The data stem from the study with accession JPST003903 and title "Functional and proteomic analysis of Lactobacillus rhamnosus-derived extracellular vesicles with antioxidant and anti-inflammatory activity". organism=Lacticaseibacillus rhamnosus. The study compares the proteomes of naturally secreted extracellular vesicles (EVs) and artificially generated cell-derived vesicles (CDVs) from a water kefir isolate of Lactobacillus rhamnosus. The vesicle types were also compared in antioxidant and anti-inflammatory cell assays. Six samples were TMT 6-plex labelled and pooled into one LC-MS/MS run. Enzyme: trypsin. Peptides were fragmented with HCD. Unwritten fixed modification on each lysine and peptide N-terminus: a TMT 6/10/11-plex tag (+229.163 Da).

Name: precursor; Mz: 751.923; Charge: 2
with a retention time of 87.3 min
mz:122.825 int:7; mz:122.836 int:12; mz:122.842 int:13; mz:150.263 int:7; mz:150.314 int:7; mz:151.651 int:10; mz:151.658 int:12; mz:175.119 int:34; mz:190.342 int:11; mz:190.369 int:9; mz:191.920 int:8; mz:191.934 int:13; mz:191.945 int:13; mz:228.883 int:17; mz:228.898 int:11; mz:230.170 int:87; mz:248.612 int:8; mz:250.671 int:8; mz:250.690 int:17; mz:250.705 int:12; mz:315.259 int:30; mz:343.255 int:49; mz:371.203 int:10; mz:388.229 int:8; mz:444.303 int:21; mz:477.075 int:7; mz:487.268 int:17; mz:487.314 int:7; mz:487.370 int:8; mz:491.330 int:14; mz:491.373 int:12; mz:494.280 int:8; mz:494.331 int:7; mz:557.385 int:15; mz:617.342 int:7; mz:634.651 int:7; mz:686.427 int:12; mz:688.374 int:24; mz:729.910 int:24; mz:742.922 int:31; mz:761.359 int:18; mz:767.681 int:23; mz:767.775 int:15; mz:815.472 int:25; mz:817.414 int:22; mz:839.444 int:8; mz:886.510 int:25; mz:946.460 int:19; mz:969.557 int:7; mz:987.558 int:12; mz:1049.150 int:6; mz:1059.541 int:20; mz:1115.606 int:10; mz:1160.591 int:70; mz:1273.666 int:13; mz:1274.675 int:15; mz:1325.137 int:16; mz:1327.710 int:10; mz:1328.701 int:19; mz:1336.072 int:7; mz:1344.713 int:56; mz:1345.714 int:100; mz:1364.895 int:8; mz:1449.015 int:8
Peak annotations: y1 = 175.119, y3 = 388.229, y5 = 617.342, y6 = 688.374, y7 = 817.414, y8 = 946.460, y9 = 1059.541, y10 = 1160.591, b1 = 343.255, b2 = 444.303, b3 = 557.385, b4 = 686.427, b5 = 815.472, b6 = 886.510, b7 = 987.558, b8 = 1115.606, y3-NH3 = 371.203, b7-H2O = 969.557, a1 = 315.259, precursor-H2O++ = 742.922, tag ion = 230.170
ID: LTIEEATQNVR, confident, 99%
Modified residues: only the fixed ones
Calculated mass: 1501.8303 Da
Backbone bonds with an ion: 9 of 10
Protein's organism: Lacticaseibacillus rhamnosus
Order not fixed by the main ion series: N9-V10